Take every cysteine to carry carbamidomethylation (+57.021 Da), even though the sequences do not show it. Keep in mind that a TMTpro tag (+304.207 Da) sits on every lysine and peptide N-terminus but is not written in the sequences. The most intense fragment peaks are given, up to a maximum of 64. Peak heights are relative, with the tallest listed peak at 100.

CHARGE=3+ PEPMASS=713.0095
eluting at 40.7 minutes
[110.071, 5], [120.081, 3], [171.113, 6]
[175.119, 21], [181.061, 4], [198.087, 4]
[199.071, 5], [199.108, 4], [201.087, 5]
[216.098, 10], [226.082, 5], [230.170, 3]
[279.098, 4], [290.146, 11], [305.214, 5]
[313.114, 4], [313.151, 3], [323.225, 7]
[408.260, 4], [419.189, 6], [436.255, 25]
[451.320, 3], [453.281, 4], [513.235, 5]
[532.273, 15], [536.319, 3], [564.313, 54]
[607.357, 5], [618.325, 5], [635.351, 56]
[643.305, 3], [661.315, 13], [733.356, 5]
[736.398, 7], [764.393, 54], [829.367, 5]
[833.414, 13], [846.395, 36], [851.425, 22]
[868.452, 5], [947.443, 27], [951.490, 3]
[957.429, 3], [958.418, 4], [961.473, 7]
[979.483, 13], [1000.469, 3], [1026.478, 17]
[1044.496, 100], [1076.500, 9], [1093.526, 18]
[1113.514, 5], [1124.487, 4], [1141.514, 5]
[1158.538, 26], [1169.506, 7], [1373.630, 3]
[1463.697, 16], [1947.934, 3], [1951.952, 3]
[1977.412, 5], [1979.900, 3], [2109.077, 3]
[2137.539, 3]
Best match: MQAESQNPTNAELEDR
Assignment confidence: 0.99
Formula: C80[13C]7H142N24[15N]2O34S; Monoisotopic mass: 2136.0078 Da; Bonds covered: 14 of 15; From protein: Tankyrase 1 binding protein 1 (Tnks1bp1, D3ZF26); Position in protein: 1051-1066; Species: Rattus norvegicus; Observed mass: 2136.007 Da
Peak assignments:
[110.071, 5] [unknown], [120.081, 3] [unknown], [171.113, 6] [int(PT-CO)]
[175.119, 21] [y1], [181.061, 4] [unknown], [198.087, 4] [int(SQ-H2O)]
[199.071, 5] [unknown], [199.108, 4] [int(PT)], [201.087, 5] [int(AE)]
[216.098, 10] [int(SQ)], [226.082, 5] [unknown], [230.170, 3] [unknown]
[279.098, 4] [unknown], [290.146, 11] [y2], [305.214, 5] [whole tag]
[313.114, 4] [unknown], [313.151, 3] [int(NPT)], [323.225, 7] [unknown]
[408.260, 4] [a1], [419.189, 6] [y3], [436.255, 25] [b1]
[451.320, 3] [unknown], [453.281, 4] [unknown], [513.235, 5] [unknown]
[532.273, 15] [y4], [536.319, 3] [a2], [564.313, 54] [b2]
[607.357, 5] [a3], [618.325, 5] [b3-NH3], [635.351, 56] [b3]
[643.305, 3] [y5-H2O], [661.315, 13] [y5], [733.356, 5] [unknown]
[736.398, 7] [a4], [764.393, 54] [b4], [829.367, 5] [y7-NH3]
[833.414, 13] [b5-H2O], [846.395, 36] [y7], [851.425, 22] [b5]
[868.452, 5] [unknown], [947.443, 27] [y8], [951.490, 3] [a6]
[957.429, 3] [unknown], [958.418, 4] [unknown], [961.473, 7] [b6-H2O]
[979.483, 13] [b6], [1000.469, 3] [unknown], [1026.478, 17] [y9-H2O]
[1044.496, 100] [y9], [1076.500, 9] [b7-NH3], [1093.526, 18] [b7]
[1113.514, 5] [unknown], [1124.487, 4] [unknown], [1141.514, 5] [y10-NH3]
[1158.538, 26] [y10], [1169.506, 7] [unknown], [1373.630, 3] [y12]
[1463.697, 16] [unknown], [1947.934, 3] [unknown], [1951.952, 3] [unknown]
[1977.412, 5] [unknown], [1979.900, 3] [unknown], [2109.077, 3] [unknown]
[2137.539, 3] [unknown]

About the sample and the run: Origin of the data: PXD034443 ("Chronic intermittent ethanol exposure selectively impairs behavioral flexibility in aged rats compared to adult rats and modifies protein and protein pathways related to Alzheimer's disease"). This one is from Rattus norvegicus. Sample details: material: hippocampus; time: aged (70 weeks old at start); tmt mix: ethanol gavage and water gavage rats; fraction: 7. The proteins had been digested by trypsin. The data come from Q Exactive HF.